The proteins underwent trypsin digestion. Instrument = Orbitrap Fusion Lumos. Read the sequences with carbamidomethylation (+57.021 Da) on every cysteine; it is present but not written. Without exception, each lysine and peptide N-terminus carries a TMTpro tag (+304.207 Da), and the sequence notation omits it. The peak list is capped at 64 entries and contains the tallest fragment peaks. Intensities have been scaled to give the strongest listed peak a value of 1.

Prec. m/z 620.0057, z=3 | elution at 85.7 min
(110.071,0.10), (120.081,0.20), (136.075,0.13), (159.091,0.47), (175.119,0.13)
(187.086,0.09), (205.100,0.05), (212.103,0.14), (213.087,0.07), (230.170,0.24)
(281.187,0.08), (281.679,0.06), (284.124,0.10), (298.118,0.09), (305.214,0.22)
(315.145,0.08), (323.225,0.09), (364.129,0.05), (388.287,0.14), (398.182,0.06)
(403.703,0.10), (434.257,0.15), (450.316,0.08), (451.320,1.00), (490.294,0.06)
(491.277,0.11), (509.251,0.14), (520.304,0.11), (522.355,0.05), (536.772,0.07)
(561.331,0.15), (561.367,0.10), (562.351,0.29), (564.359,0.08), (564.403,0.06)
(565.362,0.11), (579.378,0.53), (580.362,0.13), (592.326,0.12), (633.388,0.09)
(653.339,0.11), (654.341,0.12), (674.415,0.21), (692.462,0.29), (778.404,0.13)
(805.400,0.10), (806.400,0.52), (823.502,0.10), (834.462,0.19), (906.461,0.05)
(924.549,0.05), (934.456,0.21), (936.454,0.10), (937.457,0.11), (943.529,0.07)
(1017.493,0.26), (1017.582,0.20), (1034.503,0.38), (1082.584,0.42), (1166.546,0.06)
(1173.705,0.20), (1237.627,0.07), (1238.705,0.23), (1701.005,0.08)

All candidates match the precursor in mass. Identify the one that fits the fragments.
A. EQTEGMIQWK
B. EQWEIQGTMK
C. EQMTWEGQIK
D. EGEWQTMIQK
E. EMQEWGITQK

Answer: D

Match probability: 99%
Fragment matches:
159.091	Imm-W
281.679	y2-NH3²⁺
305.214	intact tag
315.145	internal WQ
434.257	b1
451.320	y1
491.277	b2
561.367	y2-H2O
562.351	y2-NH3
579.378	y2
592.326	a3
692.462	y3
778.404	a4
806.400	b4
823.502	y4
906.461	a5
924.549	y5
934.456	b5
1017.493	b6-H2O
1166.546	b7